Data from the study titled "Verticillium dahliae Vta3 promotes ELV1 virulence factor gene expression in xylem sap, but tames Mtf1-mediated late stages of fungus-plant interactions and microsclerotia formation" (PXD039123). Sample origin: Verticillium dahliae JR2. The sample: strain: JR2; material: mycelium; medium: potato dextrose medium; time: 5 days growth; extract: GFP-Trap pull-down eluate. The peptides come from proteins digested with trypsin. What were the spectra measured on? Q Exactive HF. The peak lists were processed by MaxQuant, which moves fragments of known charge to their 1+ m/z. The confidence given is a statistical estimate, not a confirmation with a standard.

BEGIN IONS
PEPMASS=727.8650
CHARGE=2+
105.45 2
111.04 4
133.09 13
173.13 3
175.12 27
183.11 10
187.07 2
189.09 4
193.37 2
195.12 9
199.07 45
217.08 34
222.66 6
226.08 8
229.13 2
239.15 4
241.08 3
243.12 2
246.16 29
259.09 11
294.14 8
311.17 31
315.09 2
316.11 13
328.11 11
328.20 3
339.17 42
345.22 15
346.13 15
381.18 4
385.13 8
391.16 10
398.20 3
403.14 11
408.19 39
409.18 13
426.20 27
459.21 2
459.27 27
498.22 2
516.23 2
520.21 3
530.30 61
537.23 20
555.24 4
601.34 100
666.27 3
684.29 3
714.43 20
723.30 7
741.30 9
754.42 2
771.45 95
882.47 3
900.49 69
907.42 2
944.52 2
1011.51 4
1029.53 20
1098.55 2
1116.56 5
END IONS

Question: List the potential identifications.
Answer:
* [-17.0265]-QNLSEEGLAANVAR (99%)

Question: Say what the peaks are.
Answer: 175.12: y1+, 187.07: internal EG, 189.09: internal SE-CO, 199.07: internal SE-H2O, 217.08: internal SE, 226.08: b2+, 229.13: y2-NH3+, 241.08: internal EE-H2O, 246.16: y2+, 259.09: internal EE, 311.17: a3+, 316.11: internal EEG, 328.11: internal SEE-H2O, 328.20: y3-NH3+, 339.17: b3+, 345.22: y3+, 346.13: internal SEE, 398.20: a4+, 403.14: internal SEEG, 408.19: b4-H2O+, 426.20: b4+, 459.21: internal LSEE, 459.27: y4+, 530.30: y5+, 537.23: b5-H2O+, 555.24: b5+, 601.34: y6+, 666.27: b6-H2O+, 684.29: b6+, 714.43: y7+, 723.30: b7-H2O+, 741.30: b7+, 754.42: y8-NH3+, 771.45: y8+, 882.47: y9-H2O+, 900.49: y9+, 907.42: b9-H2O+, 1029.53: y10+, 1098.55: y11-H2O+, 1116.56: y11+

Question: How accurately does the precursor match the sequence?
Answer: Expected m/z 727.8653; deviation -0.5 ppm.

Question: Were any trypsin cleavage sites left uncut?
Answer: No site was missed.

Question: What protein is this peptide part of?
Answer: 60S ribosomal protein L13 (BJF96_g9689, A0A2J8E699), residues 102 to 115.